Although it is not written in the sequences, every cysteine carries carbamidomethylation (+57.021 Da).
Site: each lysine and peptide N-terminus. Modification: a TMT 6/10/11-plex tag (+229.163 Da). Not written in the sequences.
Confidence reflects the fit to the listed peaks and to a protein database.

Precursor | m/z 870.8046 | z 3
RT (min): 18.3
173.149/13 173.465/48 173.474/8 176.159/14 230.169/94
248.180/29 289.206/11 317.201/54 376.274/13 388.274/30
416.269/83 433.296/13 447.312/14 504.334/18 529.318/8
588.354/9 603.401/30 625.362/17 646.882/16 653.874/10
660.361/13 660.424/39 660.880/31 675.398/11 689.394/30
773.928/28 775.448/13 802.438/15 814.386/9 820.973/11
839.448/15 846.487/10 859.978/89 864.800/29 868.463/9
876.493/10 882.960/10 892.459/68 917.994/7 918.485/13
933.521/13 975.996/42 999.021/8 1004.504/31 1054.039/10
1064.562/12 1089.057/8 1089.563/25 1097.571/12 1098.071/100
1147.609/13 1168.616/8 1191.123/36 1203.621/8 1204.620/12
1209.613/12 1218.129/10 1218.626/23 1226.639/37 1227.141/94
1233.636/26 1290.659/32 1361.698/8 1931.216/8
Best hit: unidentified
Observed mass: 2609.392 Da

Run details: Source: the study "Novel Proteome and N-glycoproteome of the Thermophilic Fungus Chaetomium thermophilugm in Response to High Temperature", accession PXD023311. Material from Thermochaetoides thermophila was analysed. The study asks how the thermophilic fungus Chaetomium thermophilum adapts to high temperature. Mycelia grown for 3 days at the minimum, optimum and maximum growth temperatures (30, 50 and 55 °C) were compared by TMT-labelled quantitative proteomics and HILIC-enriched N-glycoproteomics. Experimental condition: strain: CGMCC 3.17990; material: mycelium; medium: CCM medium; time: 3 days growth; temperature: 30, 50 and 55 °C mixed in one TMT set; fraction: 17. Proteins were digested with trypsin. Setup: Q Exactive Plus, HCD.